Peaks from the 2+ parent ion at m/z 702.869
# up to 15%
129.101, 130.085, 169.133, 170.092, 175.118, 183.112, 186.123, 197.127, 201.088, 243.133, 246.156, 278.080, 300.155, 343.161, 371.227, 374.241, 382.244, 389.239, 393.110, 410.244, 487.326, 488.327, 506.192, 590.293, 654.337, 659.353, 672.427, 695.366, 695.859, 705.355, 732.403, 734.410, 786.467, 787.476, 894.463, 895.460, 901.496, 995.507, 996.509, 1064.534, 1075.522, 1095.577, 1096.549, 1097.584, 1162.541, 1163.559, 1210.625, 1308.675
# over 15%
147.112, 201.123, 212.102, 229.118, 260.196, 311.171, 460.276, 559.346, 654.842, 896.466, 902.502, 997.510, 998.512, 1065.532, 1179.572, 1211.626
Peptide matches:
- VPNVTYEDIGGLK	90%
Modifications: none | Elemental formula: C63H101N15O21 | Calculated mass: 1403.7296 Da | Share of listed intensity explained: 17% | Bonds covered: 8 of 12 | Measured neutral mass: 1403.723 Da | Residues the ladder does not order: V1-P2, Y6-D8
Ion assignments: y1 = 147.11; y2 = 260.20; y4 = 374.24; y5 = 487.33; y8 = 894.46; y9 = 995.51; b2 = 197.13; b3 = 311.17; b4 = 410.24; y1-18 = 129.10; y1-17 = 130.09; a2 = 169.13; a4 = 382.24

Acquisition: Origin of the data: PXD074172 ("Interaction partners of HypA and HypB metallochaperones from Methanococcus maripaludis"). The sample was sourced from Methanococcus maripaludis. Strep-tagged bait proteins purified on Strep-Tactin resin; bait-containing fractions combined and processed (some as gel bands); LC-MS/MS on Orbitrap Fusion Lumos. Recorded for this sample: material: Strep-Tactin affinity-purified protein complexes. The proteins underwent trypsin digestion. Note that the instrument was Orbitrap Fusion Lumos.